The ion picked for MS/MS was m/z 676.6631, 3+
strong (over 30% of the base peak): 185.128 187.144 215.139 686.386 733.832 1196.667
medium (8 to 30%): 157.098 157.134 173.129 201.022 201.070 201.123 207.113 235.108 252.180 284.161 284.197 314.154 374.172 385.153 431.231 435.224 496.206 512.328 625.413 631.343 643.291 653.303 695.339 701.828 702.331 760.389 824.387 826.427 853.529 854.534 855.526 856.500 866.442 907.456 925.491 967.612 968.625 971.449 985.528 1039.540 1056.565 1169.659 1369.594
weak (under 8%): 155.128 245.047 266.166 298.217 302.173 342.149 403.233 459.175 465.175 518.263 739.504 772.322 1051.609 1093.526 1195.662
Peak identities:
  185.128 y1
  435.224 y3
  695.339 y5
  824.387 y6
  971.449 y7
  1369.594 y11
  733.832 y12²⁺
  215.139 b2
  302.173 b3
  518.263 y4-CH4SO
  631.343 y5-CH4SO
  760.389 y6-CH4SO
  907.456 y7-CH4SO
  1093.526 y9-CH4SO
  701.828 y12-CH4SO²⁺
  284.161 b3-H2O
  431.231 b4-H2O
  187.144 a2
  496.206 internal-PPDGE
  702.331 y12-CH4SO²⁺+i
Proposed peptide: TISFIPPDGEFELM(ox)SYR(+10)
Match probability: 0.99
Next best: none
Chemical formula: C86[13C]6H136N16[15N]4O29S
Bonds covered: 9 of 16
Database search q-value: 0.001
Protein match: AP-1 complex subunit mu-1 (AP1M1, Q9BXS5)
Organism: Homo sapiens
Precursor neutral mass: 2026.967 Da
Order taken from the database: T1-I2, F4-I5, P7-E10, L13-M14, S15-Y16

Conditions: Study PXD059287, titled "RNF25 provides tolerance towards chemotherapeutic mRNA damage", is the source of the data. In terms of species, the sample is from Homo sapiens. Sample conditions: strain: HAP1; material: cells; dose: 5 µM; time: 4 hours; extract: diGly (ubiquitin remnant) peptide enrichment. Protein digestion was performed with trypsin. Run on Q Exactive Plus, fragmented with HCD.